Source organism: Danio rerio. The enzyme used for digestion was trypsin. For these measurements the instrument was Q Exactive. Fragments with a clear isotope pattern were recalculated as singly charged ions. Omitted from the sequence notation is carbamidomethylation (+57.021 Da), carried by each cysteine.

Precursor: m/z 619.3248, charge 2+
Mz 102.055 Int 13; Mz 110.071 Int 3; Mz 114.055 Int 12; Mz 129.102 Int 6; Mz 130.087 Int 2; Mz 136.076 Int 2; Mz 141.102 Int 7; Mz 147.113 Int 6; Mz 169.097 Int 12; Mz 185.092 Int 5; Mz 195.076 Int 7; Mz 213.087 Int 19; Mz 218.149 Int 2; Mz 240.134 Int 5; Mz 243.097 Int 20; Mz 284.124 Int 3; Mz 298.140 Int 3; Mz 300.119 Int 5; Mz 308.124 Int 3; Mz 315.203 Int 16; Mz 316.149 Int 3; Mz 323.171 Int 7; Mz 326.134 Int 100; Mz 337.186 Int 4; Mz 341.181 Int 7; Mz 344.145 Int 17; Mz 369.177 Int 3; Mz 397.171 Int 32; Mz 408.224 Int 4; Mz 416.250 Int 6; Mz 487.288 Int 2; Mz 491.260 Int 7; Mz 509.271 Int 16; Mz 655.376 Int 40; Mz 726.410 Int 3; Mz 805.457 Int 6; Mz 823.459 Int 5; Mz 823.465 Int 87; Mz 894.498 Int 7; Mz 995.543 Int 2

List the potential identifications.
(ac)-AETAPAPAATPAK, very strong, 99%

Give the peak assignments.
{"147.11": "y1", "218.15": "y2", "315.20": "y3", "416.25": "y4", "487.29": "y5", "655.38": "y7", "726.41": "y8", "823.47": "y9", "894.50": "y10", "995.54": "y11", "114.06": "b1", "243.10": "b2", "344.15": "b3", "129.10": "y1-H2O", "130.09": "y1-NH3", "805.46": "y9-H2O", "326.13": "b3-H2O", "397.17": "b4-H2O", "316.15": "a3", "141.10": "int AP-CO", "169.10": "int AP", "240.13": "int APA", "337.19": "int APAP", "341.18": "int TAPA", "408.22": "int PAPAA", "509.27": "int PAPAAT", "102.06": "imm(E)"}

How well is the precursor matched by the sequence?
Calculated m/z: 619.3248; error: 0.0 ppm.

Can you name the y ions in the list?
y1, y2, y3, y4, y5, y7, y8, y9, y10 and y11.

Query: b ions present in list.
b1, b2 and b3.